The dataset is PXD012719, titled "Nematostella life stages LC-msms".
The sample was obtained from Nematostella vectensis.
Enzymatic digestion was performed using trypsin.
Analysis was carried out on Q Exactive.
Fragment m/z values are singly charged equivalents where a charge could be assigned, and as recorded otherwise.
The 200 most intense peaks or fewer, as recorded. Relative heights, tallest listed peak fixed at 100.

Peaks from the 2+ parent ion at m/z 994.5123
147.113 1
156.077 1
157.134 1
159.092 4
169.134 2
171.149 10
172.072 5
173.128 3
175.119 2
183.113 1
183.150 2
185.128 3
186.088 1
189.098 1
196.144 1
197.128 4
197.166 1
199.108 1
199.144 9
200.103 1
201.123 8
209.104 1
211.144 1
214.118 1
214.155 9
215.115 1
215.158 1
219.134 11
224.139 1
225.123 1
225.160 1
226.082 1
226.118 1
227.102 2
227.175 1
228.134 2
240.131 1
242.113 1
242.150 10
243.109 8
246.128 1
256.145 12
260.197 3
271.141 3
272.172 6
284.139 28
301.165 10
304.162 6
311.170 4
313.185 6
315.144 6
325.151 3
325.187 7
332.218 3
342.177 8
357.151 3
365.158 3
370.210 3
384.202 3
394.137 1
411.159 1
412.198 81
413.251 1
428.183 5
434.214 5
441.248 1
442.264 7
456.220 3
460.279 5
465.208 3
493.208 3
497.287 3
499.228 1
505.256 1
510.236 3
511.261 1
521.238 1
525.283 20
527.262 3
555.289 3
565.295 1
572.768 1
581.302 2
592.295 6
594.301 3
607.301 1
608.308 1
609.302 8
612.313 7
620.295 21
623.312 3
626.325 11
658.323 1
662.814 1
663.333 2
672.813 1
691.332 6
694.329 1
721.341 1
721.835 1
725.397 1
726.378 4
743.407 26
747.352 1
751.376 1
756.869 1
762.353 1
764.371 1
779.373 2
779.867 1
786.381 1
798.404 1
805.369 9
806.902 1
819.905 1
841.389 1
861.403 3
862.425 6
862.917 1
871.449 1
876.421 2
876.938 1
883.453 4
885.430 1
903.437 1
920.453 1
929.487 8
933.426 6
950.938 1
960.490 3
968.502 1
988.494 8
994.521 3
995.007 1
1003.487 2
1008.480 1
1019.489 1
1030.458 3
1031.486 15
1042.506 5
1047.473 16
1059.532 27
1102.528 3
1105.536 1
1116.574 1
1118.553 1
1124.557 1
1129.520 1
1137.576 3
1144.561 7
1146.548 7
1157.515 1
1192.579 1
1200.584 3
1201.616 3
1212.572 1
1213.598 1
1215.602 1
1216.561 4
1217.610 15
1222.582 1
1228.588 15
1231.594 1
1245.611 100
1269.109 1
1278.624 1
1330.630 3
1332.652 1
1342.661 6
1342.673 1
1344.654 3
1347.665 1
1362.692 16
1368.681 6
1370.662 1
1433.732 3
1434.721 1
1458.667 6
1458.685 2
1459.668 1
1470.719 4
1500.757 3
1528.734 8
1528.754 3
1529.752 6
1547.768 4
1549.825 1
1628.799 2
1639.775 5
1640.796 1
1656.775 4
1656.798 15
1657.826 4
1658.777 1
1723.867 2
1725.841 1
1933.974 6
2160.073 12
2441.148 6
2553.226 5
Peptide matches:
  VVNGANAPQHAWPWQISL | firm
Modified residues: none
Mass error: +1.8 ppm
Explained intensity: 62%
Backbone bonds with an ion: 14 of 17
Protein: Peptidase S1 domain-containing protein (NEMVEDRAFT_v1g26281, A7S377)
Protein positions: 2-19
Order not fixed by the main ion series: P8-Q9, S17-L18
Assigned peaks: y2 = 219.134, y3 = 332.218, y4 = 460.279, y6 = 743.407, y7 = 929.487, y9 = 1137.576, y11 = 1362.692, y12 = 1433.732, y13 = 1547.768, b2 = 199.144, b3 = 313.185, b4 = 370.210, b5 = 441.248, b6 = 555.289, b7 = 626.325, b10 = 988.494, b11 = 1059.532, b12 = 1245.611, b12^2+ = 623.312, b13 = 1342.661, b14 = 1528.754, b15 = 1656.798, y2-H2O = 201.123, y4-H2O = 442.264, y6-H2O = 725.397, y6-NH3 = 726.378, y15-H2O = 1657.826, b7-H2O = 608.308, b7-NH3 = 609.302, b11-NH3 = 1042.506, b12-NH3 = 1228.588, b15-NH3 = 1639.775, b15-H2O^2+ = 819.905, b16-NH3^2+ = 876.938, b17-NH3^2+ = 920.453, a2 = 171.149, a5 = 413.251, a12 = 1217.610, a14 = 1500.757, a15 = 1628.799, internal NG = 172.072, internal AN = 186.088, internal HA = 209.104, internal VN = 214.118, internal QI-CO = 214.155, internal PQ = 226.118, internal QI = 242.150, internal NGA = 243.109, internal WP-CO = 256.145, internal VNG = 271.141, internal WP = 284.139, internal WQ = 315.144, internal VNGA = 342.177, internal NGAN = 357.151, internal PWQ = 412.198, internal APQH = 434.214, internal PWQI = 525.283, internal PWQIS = 612.313, internal PQHAW = 620.295, immonium W = 159.092, internal QI-CO iso1 = 215.158